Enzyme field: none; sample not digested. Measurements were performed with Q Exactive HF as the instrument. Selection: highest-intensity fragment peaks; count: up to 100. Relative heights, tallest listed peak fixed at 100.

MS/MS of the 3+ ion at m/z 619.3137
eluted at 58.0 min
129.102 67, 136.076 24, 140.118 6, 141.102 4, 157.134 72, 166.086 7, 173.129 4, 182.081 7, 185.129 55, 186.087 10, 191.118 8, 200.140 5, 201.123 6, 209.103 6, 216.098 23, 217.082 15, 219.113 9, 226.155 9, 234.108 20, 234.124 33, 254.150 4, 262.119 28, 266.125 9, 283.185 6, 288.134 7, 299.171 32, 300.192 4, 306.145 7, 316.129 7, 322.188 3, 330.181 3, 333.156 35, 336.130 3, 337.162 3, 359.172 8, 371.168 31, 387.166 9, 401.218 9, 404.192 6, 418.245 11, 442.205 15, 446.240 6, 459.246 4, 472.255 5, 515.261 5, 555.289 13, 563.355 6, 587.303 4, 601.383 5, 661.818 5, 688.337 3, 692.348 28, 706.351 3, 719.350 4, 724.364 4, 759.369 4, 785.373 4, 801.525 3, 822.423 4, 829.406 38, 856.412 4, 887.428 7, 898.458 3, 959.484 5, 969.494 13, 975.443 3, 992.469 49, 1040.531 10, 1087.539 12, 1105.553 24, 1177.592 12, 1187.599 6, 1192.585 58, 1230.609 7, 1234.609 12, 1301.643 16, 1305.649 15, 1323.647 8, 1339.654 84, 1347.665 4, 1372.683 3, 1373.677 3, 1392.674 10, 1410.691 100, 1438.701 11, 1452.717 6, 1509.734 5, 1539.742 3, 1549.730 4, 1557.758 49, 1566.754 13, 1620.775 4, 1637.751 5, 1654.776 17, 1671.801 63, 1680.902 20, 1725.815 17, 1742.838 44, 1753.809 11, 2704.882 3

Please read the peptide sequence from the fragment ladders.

The precursor m/z of 619.3137 at charge 3+ translates to a neutral mass of 1854.919 Da.

Take water plus a proton (19.018) as the start and read the y series from the C-terminus:
y2 234.108: +215.090 = a mass that would fit N + T, or Q + S
y3 371.168: +137.060 = H
y4 442.205: +71.037 = A
y5 555.289: +113.084 = L/I
y6 692.348: +137.059 = H
y7 829.406: +137.058 = H
y8 992.469: +163.063 = Y
y9 1105.553: +113.084 = L/I
y10 1192.585: +87.032 = S
y11 1339.654: +147.069 = F
y12 1410.691: +71.037 = A
y13 1557.758: +147.067 = F
y14 1671.801: +114.043 = N
y15 1742.838: +71.037 = A
MH+ exceeds the last y ion by 113.09, corresponding to L/I

b ions in order from the N-terminus, measured from a proton (1.007):
b2 185.129: +184.122 = a mass that would fit A + L/I
b3 299.171: +114.042 = N
b4 446.240: +147.069 = F
b? 1301.643: +855.403 = residues left unassigned

Putting the steps together: LANFAFSLYHHLAH[215.090]. This is not a full sequence. Mass does not tell L from I, so L stands for either.

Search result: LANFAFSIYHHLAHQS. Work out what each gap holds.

- QS: calculated 215.091, observed 215.090
Total: 1854.917 Da calculated, 1854.919 Da from the precursor.

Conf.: very strong, 99%
Identified fragments:
- y2, 234.108
- y3, 371.168
- y3^2+, 186.087
- y4, 442.205
- y5, 555.289
- y6, 692.348
- y7, 829.406
- y8, 992.469
- y9, 1105.553
- y10, 1192.585
- y11, 1339.654
- y12, 1410.691
- y13, 1557.758
- y14, 1671.801
- y15, 1742.838
- b2, 185.129
- b3, 299.171
- b4, 446.240
- b11, 1301.643
- y2-18, 216.098
- y2-17, 217.082
- y8-17, 975.443
- y9-18, 1087.539
- y11-17^2+, 661.818
- y12-18, 1392.674
- y13-18, 1539.742
- y14-17, 1654.776
- y15-17, 1725.815
- a2, 157.134
- a4, 418.245
- SI-28 internal, 173.129
- FA-28 internal, 191.118
- SI internal, 201.123
- AH internal, 209.103
- FA internal, 219.113
- NF-28 internal, 234.124
- NF internal, 262.119
- HQ internal, 266.125
- AFS-18 internal, 288.134
- AFS internal, 306.145
- HLA internal, 322.188
- ANF internal, 333.156
- AHQ internal, 337.162
- ANFA internal, 404.192
- HHLA internal, 459.246
- immonium Y, 136.076